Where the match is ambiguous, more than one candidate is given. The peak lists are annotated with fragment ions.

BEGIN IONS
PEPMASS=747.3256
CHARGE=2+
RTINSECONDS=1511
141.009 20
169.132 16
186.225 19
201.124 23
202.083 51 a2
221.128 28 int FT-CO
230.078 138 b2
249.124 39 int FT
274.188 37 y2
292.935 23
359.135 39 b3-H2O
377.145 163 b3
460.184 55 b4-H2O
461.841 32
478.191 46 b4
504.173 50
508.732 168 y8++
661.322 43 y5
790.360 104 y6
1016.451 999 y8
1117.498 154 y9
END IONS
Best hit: NDFTPEEEEEVR
Probability correct: 0.99
Elemental formula: C62H92N16O27
Calculated monoisotopic mass: 1492.6318 Da
Bond coverage: 6 of 11
Order taken from the database: N1-D2, P5-E6, V11-R12

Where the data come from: Organism of origin: Arabidopsis thaliana. Protease used: trypsin.